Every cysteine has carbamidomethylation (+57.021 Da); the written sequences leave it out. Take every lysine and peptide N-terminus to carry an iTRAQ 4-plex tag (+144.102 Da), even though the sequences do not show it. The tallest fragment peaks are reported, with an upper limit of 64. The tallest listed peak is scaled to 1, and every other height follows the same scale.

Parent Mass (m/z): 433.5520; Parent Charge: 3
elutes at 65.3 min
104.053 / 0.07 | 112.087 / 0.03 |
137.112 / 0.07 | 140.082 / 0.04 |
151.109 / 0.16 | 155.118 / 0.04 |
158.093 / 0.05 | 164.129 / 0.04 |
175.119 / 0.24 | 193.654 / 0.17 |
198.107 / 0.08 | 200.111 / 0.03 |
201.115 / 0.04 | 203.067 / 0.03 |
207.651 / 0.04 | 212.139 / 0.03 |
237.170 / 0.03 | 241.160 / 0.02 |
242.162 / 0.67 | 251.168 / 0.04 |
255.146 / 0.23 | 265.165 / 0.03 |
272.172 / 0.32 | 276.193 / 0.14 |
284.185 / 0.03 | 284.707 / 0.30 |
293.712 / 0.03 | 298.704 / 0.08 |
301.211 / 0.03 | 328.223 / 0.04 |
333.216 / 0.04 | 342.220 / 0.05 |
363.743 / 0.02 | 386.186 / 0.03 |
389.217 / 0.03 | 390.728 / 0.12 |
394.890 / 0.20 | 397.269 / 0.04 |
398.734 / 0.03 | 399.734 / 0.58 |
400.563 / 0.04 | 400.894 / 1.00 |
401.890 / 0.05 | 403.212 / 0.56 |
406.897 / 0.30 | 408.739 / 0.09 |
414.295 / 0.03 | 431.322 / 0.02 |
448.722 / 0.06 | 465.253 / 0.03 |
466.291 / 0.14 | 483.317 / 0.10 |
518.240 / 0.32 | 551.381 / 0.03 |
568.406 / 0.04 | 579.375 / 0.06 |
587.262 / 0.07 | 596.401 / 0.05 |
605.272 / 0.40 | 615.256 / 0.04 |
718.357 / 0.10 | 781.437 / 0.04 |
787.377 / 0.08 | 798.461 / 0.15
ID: RIS[Phospho]LSDMPR
Match confidence: 99%
Modified residues: phosphorylation on S3
Molecular formula: C48[13C]3H92N16[15N]O18PS
Source protein: MYND-type zinc finger-containing chromatin reader ZMYND8 (ZMYND8, Q9ULU4)
Taxon: Homo sapiens
Precursor neutral mass: 1297.634 Da
Order taken from the database: none
Peak assignments: 400.894 -> precursor-H3PO4 3+; 242.162 -> b_3-H3PO4 2+; 399.734 -> b_6-H3PO4 2+; 403.212 -> y_3; 605.272 -> y_5; 518.240 -> y_4; 272.172 -> y_2; 175.119 -> y_1; 255.146 -> y_2-NH3; 151.109 -> b_1 2+; 798.461 -> b_6-H3PO4; 483.317 -> b_3-H3PO4; 718.357 -> y_6; 787.377 -> y_7-H3PO4; 298.704 -> b_4-H3PO4 2+; 104.053 -> immonium M; 587.262 -> y_5-H2O; 448.722 -> b_6 2+; 342.220 -> b_5-H3PO4 2+; 596.401 -> b_4-H3PO4; 158.093 -> y_1-NH3; 207.651 -> b_2 2+; 397.269 -> b_2-NH3; 301.211 -> b_1; 112.087 -> immonium R-NH3; 465.253 -> b_7-H3PO4 2+; 203.067 -> int(SD); 386.186 -> y_3-NH3; 414.295 -> b_2

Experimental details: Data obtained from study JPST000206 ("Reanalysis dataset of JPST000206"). Sampled organism(s): Homo sapiens. Quantitative phosphoproteomics comparing a metastatic clone of the colorectal cancer cell line HCT116 with its non-metastatic parent clone. Conditions of this sample: strain: HCT116; material: cells; extract: IMAC phosphopeptide enrichment; itraq mix: metastatic clone (116, 117) and non-metastatic parent clone (114, 115). Proteolysis was carried out with trypsin. Measured on LTQ Orbitrap Velos.